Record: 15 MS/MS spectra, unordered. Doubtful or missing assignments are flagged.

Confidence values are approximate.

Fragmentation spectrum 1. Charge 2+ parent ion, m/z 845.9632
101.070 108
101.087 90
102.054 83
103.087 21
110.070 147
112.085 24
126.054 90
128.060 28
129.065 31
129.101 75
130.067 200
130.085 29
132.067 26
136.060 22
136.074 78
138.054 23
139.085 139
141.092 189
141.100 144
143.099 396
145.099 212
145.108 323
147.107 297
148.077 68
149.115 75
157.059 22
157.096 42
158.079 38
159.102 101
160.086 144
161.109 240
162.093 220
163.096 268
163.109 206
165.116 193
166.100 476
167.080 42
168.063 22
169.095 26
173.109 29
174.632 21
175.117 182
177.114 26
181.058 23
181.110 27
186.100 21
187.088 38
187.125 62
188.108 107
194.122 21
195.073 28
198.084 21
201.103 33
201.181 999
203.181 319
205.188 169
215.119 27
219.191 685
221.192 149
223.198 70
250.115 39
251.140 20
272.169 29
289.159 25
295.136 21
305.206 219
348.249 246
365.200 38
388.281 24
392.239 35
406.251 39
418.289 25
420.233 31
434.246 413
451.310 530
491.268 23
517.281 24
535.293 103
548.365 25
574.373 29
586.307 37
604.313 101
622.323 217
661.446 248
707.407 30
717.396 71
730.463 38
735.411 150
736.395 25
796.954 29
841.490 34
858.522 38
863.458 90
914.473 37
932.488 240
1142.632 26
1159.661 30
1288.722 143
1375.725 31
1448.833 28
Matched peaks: [(451.31, "y1+ +K[+304.2054]"), (661.45, "y3+ +PI"), (434.25, "b1+ +[+304.2054]-E"), (535.29, "b2+ +T"), (622.32, "b3+ +S"), (735.41, "b4+ +I"), (863.46, "b5+ +Q"), (730.46, "y4-H3PO4+"), (858.52, "y5-H3PO4+"), (517.28, "b2-H2O+"), (604.31, "b3-H2O+"), (717.40, "b4-H2O+"), (932.49, "b6-H3PO4+"), (406.25, "a1+"), (707.41, "a4+"), (101.07, "imm. Q"), (102.05, "imm. E"), (305.21, "whole tag")]
Best candidate: [+304.2054]-ETSIQS[+79.9663]PIK[+304.2054]
Confidence: very likely
Theoretical neutral mass: 1689.9164 Da
Matched intensity: 24%
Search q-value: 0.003
Order not fixed by the main ion series: P7-I8

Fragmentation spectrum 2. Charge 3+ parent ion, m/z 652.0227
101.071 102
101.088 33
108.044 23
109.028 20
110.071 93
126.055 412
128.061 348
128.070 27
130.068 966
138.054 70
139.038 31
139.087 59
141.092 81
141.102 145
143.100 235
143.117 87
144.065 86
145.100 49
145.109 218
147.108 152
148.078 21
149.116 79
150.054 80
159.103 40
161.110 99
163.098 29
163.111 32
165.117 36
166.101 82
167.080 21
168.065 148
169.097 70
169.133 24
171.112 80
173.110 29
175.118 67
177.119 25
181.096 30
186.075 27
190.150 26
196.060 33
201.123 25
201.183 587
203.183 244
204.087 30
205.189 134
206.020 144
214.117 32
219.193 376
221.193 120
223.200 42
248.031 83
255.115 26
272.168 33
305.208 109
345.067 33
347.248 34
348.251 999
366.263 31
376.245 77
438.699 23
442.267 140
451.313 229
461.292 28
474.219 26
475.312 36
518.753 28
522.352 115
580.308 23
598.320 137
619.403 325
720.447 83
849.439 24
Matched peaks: [(451.31, "y1+ +K[+304.2054]"), (522.35, "y2+ +A"), (619.40, "y3+ +P"), (720.45, "y4+ +T"), (442.27, "b1+ +[+304.2054]-H"), (598.32, "b3-H3PO4+"), (438.70, "b5-H2O++"), (474.22, "b6-H2O++"), (110.07, "imm. H"), (305.21, "whole tag")]
Best candidate: [+304.2054]-HSS[+79.9663]PTAVAVTPAK[+304.2054]
Confidence: long shot
Other contenders: [+304.2054]-HSSPT[+79.9663]AVAVTPAK[+304.2054] (long shot); [+304.2054]-HS[+79.9663]SPTAVAVTPAK[+304.2054] (long shot)
The site of the modification is ambiguous.

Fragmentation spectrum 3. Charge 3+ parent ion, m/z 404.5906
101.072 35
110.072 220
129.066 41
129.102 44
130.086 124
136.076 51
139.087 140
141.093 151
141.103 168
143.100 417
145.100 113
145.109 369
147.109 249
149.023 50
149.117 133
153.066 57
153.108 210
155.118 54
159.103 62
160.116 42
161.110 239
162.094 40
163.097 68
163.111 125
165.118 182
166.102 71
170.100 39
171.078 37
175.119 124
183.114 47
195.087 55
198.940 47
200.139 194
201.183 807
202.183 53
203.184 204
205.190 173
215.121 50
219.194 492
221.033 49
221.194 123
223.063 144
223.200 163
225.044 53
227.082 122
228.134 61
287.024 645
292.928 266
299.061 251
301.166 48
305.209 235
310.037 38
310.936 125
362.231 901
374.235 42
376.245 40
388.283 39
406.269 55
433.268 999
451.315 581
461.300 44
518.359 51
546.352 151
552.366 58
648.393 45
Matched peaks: none
Best candidate: not identified

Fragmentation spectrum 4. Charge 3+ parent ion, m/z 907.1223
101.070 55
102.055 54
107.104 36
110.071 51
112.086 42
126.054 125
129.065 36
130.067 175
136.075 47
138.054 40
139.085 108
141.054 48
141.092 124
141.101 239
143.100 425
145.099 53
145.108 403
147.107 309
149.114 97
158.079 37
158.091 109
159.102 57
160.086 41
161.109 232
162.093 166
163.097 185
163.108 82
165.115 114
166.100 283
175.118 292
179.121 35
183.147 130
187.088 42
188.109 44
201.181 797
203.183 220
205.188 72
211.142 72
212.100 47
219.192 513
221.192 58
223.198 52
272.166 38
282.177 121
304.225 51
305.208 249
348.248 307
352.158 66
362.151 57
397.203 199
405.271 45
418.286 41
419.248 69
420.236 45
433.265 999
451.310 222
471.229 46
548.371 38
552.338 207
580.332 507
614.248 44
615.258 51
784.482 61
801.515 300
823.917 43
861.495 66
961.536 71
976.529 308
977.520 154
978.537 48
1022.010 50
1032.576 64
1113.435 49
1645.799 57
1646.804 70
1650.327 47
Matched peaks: [(175.12, "y1+ +R"), (801.52, "y4+ +PPK[+304.2054]"), (961.54, "y5+ +C[+57.0215]"), (1032.58, "y6+ +A"), (433.27, "b1+ +[+304.2054]-Q"), (580.33, "b2+ +F"), (861.50, "b5+ +PLA"), (976.53, "b6+ +D"), (158.09, "y1-NH3+"), (784.48, "y4-NH3+"), (405.27, "a1+"), (552.34, "a2+"), (282.18, "PLA internal"), (397.20, "PLAD internal"), (101.07, "imm. Q"), (112.09, "imm. R-NH3"), (305.21, "whole tag")]
Best candidate: [+304.2054]-QFPLADPAS[+79.9663]NFDAC[+57.0215]PPK[+304.2054]R
Confidence: very likely
Theoretical neutral mass: 2718.3450 Da
Matched intensity: 34%
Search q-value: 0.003
Order not fixed by the main ion series: P3-A5, P7-D12, P15-K17

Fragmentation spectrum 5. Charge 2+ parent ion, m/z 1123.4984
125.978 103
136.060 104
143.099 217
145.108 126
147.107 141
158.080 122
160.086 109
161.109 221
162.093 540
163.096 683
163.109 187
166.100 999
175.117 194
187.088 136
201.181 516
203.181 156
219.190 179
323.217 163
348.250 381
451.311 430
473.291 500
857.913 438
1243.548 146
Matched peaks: none
Best candidate: no reliable match

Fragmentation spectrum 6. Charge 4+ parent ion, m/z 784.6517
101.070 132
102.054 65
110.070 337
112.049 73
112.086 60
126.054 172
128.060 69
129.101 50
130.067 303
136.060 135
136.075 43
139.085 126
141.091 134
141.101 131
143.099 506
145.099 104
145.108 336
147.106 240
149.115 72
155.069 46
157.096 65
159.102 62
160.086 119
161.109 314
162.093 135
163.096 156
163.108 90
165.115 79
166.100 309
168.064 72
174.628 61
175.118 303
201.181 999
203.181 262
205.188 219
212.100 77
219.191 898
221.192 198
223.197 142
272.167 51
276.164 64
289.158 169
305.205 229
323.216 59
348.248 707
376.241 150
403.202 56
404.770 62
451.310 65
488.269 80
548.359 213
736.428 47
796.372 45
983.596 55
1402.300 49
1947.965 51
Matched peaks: none
Best candidate: unidentified

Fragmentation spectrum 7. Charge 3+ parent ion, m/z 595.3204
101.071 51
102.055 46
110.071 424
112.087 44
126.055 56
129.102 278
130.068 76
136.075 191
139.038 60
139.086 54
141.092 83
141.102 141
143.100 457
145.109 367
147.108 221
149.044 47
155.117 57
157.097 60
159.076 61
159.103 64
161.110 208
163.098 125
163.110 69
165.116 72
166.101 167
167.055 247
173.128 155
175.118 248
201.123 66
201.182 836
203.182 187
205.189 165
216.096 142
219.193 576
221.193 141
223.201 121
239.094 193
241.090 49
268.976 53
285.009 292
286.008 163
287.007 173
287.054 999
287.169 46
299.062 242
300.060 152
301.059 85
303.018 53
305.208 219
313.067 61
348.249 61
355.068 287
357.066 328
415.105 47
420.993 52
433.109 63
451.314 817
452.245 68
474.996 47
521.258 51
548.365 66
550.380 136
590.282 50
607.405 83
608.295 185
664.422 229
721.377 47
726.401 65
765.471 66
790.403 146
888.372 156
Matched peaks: [(451.31, "y1+ +K[+304.2054]"), (550.38, "y2+ +V"), (607.41, "y3+ +G"), (664.42, "y4+ +G"), (765.47, "y5+ +T"), (452.25, "b1+ +[+304.2054]-M[+15.9949]"), (521.26, "b2-H3PO4+"), (608.30, "b3-H3PO4+"), (721.38, "b4-H3PO4+"), (888.37, "b5-H2O+"), (305.21, "whole tag")]
Best candidate: [+304.2054]-M[+15.9949]S[+79.9663]SLSLTGGVK[+304.2054]
Confidence: toss-up
Other contenders: [+304.2054]-M[+15.9949]SS[+79.9663]LSLTGGVK[+304.2054] (long shot)
The site of the modification is ambiguous.

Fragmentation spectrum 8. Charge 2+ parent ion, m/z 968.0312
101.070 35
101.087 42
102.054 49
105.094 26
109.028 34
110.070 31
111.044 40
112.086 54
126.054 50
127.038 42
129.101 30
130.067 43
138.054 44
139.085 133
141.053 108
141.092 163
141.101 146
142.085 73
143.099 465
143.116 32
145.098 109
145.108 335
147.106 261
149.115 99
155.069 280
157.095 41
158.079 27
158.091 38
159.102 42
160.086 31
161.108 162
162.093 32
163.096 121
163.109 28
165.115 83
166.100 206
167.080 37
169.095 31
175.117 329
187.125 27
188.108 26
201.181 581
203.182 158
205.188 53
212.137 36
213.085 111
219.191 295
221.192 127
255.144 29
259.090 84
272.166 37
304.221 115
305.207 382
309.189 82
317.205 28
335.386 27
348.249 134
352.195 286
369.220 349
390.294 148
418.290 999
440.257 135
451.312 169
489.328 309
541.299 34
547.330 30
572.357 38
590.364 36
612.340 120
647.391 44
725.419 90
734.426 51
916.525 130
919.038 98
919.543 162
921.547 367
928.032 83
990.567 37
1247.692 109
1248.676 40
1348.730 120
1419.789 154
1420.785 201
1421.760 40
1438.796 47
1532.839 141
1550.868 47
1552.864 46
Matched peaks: [(175.12, "y1+ +R"), (272.17, "y2+ +P"), (369.22, "y3+ +P"), (440.26, "y4+ +A"), (541.30, "y5+ +T"), (612.34, "y6+ +A"), (725.42, "y7+ +L"), (921.55, "y9+ +PV"), (418.29, "b1+ +[+304.2054]-I"), (489.33, "b2+ +A"), (590.36, "b3+ +T"), (647.39, "b4+ +G"), (734.43, "b5+ +S"), (158.09, "y1-NH3+"), (255.14, "y2-NH3+"), (352.20, "y3-NH3+"), (990.57, "y10-H3PO4+"), (1247.69, "y13-H3PO4+"), (1348.73, "y14-H3PO4+"), (1419.79, "y15-H3PO4+"), (572.36, "b3-H2O+"), (916.53, "b7-H3PO4+"), (390.29, "a1+"), (919.04, "parent-H3PO4++"), (112.09, "imm. R-NH3"), (305.21, "whole tag"), (919.54, "parent-H3PO4++ isotope"), (1420.79, "y15-H3PO4+ isotope")]
Best candidate: [+304.2054]-IATGSLS[+79.9663]PVLATAPPR
Confidence: near certain
Theoretical neutral mass: 1934.0545 Da
Matched intensity: 45%
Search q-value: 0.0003
Order not fixed by the main ion series: L6-S7, P8-V9

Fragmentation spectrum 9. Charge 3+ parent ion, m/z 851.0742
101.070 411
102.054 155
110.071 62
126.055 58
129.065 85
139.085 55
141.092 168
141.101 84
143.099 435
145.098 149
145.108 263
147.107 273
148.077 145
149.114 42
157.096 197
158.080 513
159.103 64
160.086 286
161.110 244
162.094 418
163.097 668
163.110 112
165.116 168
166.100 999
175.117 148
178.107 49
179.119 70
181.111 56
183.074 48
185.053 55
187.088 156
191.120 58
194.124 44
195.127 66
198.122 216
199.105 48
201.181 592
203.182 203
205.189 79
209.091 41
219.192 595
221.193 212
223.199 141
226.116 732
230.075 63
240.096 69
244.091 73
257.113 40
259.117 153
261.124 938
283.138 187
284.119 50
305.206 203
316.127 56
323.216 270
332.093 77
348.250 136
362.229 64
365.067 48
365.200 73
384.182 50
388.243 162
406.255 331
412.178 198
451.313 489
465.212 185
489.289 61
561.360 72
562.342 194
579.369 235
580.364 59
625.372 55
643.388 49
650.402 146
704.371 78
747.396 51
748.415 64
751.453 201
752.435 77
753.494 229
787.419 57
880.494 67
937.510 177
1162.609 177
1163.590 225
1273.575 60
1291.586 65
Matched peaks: [(451.31, "y1+ +K[+304.2054]"), (579.37, "y2+ +Q"), (650.40, "y3+ +A"), (751.45, "y4+ +T"), (880.49, "y5+ +E"), (937.51, "y6+ +G"), (406.26, "b1+ +[+304.2054]-T"), (561.36, "y2-H2O+"), (562.34, "y2-NH3+"), (489.29, "b2-H2O+"), (1291.59, "b9-H3PO4+"), (101.07, "imm. Q"), (102.05, "imm. E")]
Best candidate: [+304.2054]-TTS[+79.9663]QTDNEQPQGETAQK[+304.2054]
Confidence: toss-up
Other contenders: [+304.2054]-TT[+79.9663]SQTDNEQPQGETAQK[+304.2054] (long shot); [+304.2054]-TTSQT[+79.9663]DNEQPQGETAQK[+304.2054] (long shot)
The site of the modification is ambiguous.

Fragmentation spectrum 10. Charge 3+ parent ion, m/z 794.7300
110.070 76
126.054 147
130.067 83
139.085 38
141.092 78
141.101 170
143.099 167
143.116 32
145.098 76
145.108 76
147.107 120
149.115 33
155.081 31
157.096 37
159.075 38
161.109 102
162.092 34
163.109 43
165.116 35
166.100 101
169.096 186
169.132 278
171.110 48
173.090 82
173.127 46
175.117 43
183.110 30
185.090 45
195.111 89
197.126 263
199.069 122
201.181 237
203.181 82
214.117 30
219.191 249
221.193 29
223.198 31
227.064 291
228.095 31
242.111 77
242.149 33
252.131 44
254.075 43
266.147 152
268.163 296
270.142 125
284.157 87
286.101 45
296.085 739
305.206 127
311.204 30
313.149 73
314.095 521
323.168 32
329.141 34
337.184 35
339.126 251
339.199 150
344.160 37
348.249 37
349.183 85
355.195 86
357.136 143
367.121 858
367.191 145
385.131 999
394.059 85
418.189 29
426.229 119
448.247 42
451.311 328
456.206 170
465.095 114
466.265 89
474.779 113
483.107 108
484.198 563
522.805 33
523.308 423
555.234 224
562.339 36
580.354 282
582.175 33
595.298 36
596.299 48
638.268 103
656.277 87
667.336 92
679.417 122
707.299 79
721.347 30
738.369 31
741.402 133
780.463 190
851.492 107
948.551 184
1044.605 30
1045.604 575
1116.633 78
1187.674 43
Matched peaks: [(451.31, "y1+ +K[+304.2054]"), (580.35, "y2+ +E"), (679.42, "y3+ +V"), (780.46, "y4+ +T"), (851.49, "y5+ +A"), (948.55, "y6+ +P"), (474.78, "y6++"), (1045.60, "y7+ +P"), (523.31, "y7++"), (1116.63, "y8+ +A"), (1187.67, "y9+ +A"), (483.11, "b4+"), (582.18, "b5+ +V"), (562.34, "y2-H2O+"), (466.27, "y6-NH3++"), (227.06, "b2-H3PO4+"), (314.10, "b3-H3PO4+"), (394.06, "b3-H2O+"), (385.13, "b4-H3PO4+"), (465.10, "b4-H2O+"), (484.20, "b5-H3PO4+"), (555.23, "b6-H3PO4+"), (656.28, "b7-H3PO4+"), (252.13, "PAT-H2O internal"), (266.15, "APP internal"), (268.16, "PVA internal"), (270.14, "PAT internal"), (284.16, "SPV internal"), (337.18, "AAPP internal"), (339.20, "PVAA internal"), (355.20, "ASPV internal"), (367.19, "PPAT internal"), (595.30, "PPATVE internal"), (305.21, "whole tag")]
Best candidate: [+42.0106]-S[+79.9663]DSAVATSASPVAAPPATVEK[+304.2054]
Confidence: likely
Other contenders: [+42.0106]-SDS[+79.9663]AVATSASPVAAPPATVEK[+304.2054] (long shot)
The site of the modification is ambiguous.

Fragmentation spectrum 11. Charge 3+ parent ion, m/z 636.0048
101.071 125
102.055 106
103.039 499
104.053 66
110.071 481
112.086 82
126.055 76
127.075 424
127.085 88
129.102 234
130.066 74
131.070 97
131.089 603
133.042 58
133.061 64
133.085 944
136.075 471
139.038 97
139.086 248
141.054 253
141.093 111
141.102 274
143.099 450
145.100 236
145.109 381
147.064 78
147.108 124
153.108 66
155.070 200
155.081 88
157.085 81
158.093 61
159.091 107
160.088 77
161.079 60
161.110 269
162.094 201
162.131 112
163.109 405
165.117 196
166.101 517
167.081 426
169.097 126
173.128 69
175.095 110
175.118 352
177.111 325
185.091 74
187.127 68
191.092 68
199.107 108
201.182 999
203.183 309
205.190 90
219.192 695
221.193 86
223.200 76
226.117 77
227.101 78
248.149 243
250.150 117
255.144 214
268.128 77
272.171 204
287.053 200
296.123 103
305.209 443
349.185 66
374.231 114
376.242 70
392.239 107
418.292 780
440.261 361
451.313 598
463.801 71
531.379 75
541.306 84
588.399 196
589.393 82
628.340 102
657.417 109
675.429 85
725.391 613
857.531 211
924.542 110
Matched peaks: [(175.12, "y1+ +R"), (272.17, "y2+ +P"), (440.26, "y4+ +PA"), (541.31, "y5+ +T"), (628.34, "y6+ +S"), (725.39, "y7+ +P"), (418.29, "b1+ +[+304.2054]-L"), (531.38, "b2+ +L"), (588.40, "b3+ +G"), (675.43, "b4+ +S"), (158.09, "y1-NH3+"), (255.14, "y2-NH3+"), (657.42, "b4-H2O+"), (857.53, "b6-H3PO4+"), (102.06, "imm. E"), (112.09, "imm. R-NH3"), (305.21, "whole tag")]
Best candidate: [+304.2054]-LLGSIS[+79.9663]PEPSTPAPR
Confidence: very likely
Other contenders: [+304.2054]-LLGS[+79.9663]ISPEPSTPAPR (long shot)
The site of the modification is ambiguous.
Theoretical neutral mass: 1904.9915 Da
Matched intensity: 22%
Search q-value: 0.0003
Order not fixed by the main ion series: I5-E8, P12-A13

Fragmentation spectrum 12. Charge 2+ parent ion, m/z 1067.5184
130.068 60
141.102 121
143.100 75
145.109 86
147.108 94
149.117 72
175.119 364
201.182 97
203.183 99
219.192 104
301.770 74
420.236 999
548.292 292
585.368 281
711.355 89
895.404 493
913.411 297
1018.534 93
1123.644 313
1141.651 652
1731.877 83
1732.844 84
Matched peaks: [(175.12, "y1+ +R"), (585.37, "y5+"), (420.24, "b1+ +[+304.2054]-D"), (548.29, "b2+ +Q"), (711.36, "b3+ +Y"), (913.41, "b5+ +SD"), (1123.64, "y11-H3PO4+"), (895.40, "b5-H2O+"), (1018.53, "parent-H3PO4++")]
Best candidate: [+304.2054]-DQYSDPTISAS[+79.9663]PSILR
Confidence: toss-up
Other contenders: [+304.2054]-DQYS[+79.9663]DPTISASPSILR (long shot); [+304.2054]-DQYSDPTIS[+79.9663]ASPSILR (long shot); [+304.2054]-DQYSDPT[+79.9663]ISASPSILR (long shot)
The site of the modification is ambiguous.

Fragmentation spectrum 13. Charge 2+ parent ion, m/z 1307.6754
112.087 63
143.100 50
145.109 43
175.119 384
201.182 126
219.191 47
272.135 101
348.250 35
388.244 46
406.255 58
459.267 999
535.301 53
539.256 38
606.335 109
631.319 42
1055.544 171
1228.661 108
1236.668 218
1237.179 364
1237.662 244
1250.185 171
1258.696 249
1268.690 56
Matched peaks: [(175.12, "y1+ +R"), (459.27, "y4+ +AVN"), (631.32, "y6+ +GD"), (1055.54, "y10+"), (406.26, "b1+ +[+304.2054]-T"), (535.30, "b2+ +E"), (606.34, "b3+ +A"), (272.14, "y2-NH3+"), (112.09, "imm. R-NH3")]
Best candidate: [+304.2054]-TEATS[+79.9663]TTTLLRPEVVGDAVNR
Confidence: long shot
Other contenders: [+304.2054]-TEAT[+79.9663]STTTLLRPEVVGDAVNR (long shot); [+304.2054]-TEATST[+79.9663]TTLLRPEVVGDAVNR (long shot); [+304.2054]-TEATSTT[+79.9663]TLLRPEVVGDAVNR (long shot)
The site of the modification is ambiguous.

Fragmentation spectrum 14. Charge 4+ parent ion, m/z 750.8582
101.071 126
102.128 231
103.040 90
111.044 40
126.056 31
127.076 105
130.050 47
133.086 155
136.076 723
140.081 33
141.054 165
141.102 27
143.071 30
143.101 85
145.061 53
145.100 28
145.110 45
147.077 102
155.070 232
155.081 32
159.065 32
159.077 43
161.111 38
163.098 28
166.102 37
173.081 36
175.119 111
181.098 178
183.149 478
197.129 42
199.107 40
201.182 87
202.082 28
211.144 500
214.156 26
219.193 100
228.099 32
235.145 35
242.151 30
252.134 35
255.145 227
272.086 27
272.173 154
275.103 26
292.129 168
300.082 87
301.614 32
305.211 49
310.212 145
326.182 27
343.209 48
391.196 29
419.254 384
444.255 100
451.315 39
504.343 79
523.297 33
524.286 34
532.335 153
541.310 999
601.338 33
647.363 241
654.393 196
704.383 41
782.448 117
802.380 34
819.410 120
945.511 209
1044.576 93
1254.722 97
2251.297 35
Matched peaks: [(175.12, "y1+ +R"), (272.17, "y2+ +P"), (343.21, "y3+ +A"), (444.26, "y4+ +T"), (541.31, "y5+ +P"), (654.39, "y6+ +L"), (782.45, "y7+ +Q"), (945.51, "y8+ +Y"), (1044.58, "y9+ +V"), (1254.72, "y11+ +PL"), (419.25, "b1+ +[+304.2054]-N"), (532.34, "b2+ +L"), (647.36, "b3+ +D"), (704.38, "b4+ +G"), (819.41, "b5+ +D"), (255.15, "y2-NH3+"), (326.18, "y3-NH3+"), (523.30, "y5-H2O+"), (524.29, "y5-NH3+"), (802.38, "b5-NH3+"), (504.34, "a2+"), (145.06, "GS internal"), (159.08, "GT internal"), (181.10, "PT-H2O internal"), (183.15, "LP-CO internal"), (199.11, "PT internal"), (202.08, "GSG internal"), (211.14, "LP internal"), (214.16, "QL-CO internal"), (242.15, "QL internal"), (292.13, "YQ internal"), (310.21, "PLV internal"), (391.20, "VYQ internal"), (101.07, "imm. Q"), (136.08, "imm. Y"), (305.21, "whole tag")]
Best candidate: [+304.2054]-NLDGDDS[+79.9663]DDGSGTLPLVYQLPTAPR
Confidence: toss-up
Other contenders: [+304.2054]-NLDGDDSDDGSGT[+79.9663]LPLVYQLPTAPR (long shot); [+304.2054]-NLDGDDSDDGS[+79.9663]GTLPLVYQLPTAPR (long shot)
The site of the modification is ambiguous.

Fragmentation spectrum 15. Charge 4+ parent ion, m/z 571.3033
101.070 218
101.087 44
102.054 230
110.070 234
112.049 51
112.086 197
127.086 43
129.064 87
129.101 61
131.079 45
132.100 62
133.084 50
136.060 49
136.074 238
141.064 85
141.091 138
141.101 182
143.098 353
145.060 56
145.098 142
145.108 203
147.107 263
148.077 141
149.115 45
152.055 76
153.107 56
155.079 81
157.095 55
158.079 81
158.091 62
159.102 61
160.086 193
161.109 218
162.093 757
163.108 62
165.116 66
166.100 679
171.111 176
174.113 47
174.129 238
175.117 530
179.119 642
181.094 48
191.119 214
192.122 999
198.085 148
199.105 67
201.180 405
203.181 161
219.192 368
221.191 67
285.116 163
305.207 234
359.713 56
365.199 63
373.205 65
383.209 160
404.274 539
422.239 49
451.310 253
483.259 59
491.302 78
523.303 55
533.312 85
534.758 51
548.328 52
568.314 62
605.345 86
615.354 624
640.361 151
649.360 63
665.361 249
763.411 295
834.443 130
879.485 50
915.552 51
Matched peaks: [(175.12, "y1+ +R"), (615.35, "y5+"), (404.27, "b1+ +[+304.2054]-V"), (491.30, "b2+ +S"), (548.33, "b3+ +G"), (605.35, "b4+ +G"), (763.41, "b6+ +TG"), (834.44, "b7+ +A"), (158.09, "y1-NH3+"), (640.36, "y12-H3PO4++"), (112.09, "imm. R-NH3"), (305.21, "whole tag")]
Best candidate: [+304.2054]-VSGGTGAAPTAGRLS[+79.9663]PPFVR
Confidence: likely
Other contenders: [+304.2054]-VSGGTGAAPT[+79.9663]AGRLSPPFVR (long shot)
The site of the modification is ambiguous.

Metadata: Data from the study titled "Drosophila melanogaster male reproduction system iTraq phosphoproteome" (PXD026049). Sample: Drosophila melanogaster. Male reproductive systems (testis, accessory gland, ejaculatory duct and bulb) dissected; proteins extracted, digested, iTRAQ-labelled, phosphopeptides enriched with TiO2; LC-MS/MS on Q Exactive HF. Recorded for this sample: material: male reproductive system (testis, accessory gland, ejaculatory duct, ejaculatory bulb); extract: TiO2 phosphopeptide enrichment; mixed conditions: Wolbachia wMel-infected and uninfected males, 3 replicates each. The proteins underwent trypsin digestion. The fragmentation method was HCD, and the measurements were made on Q Exactive HF.